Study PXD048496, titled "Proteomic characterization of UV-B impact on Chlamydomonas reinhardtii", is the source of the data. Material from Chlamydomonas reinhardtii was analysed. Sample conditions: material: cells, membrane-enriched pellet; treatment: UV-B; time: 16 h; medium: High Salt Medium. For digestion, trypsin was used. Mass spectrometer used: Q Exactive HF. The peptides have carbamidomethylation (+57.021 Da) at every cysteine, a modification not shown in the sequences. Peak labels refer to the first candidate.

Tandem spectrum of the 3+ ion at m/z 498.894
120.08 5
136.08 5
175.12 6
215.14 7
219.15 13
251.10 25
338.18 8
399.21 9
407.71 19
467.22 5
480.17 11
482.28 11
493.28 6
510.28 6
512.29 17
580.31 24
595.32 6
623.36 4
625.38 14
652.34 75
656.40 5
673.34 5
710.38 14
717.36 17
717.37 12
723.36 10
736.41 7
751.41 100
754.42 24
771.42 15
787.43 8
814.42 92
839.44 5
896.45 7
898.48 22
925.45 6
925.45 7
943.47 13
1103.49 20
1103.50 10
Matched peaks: 175.12 is y1 +R | 338.18 is y2 +Y | 467.22 is y3 +E | 580.31 is y4 +L | 717.37 is y5 +H | 814.42 is y6 +P | 407.71 is y6(2+) | 943.47 is y7 +E | 1103.49 is y8 +C | 925.45 is y7-H2O | 251.10 is a2 | 136.08 is immonium Y
Ranking: {"DYICEPHLEYR": "99%"}
Modifications: only the fixed ones | Elemental formula: C66H95N17O21S | Theoretical neutral mass: 1493.6609 Da | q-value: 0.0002 | Measured neutral mass: 1493.660 Da | Order not fixed by the main ion series: D1-I3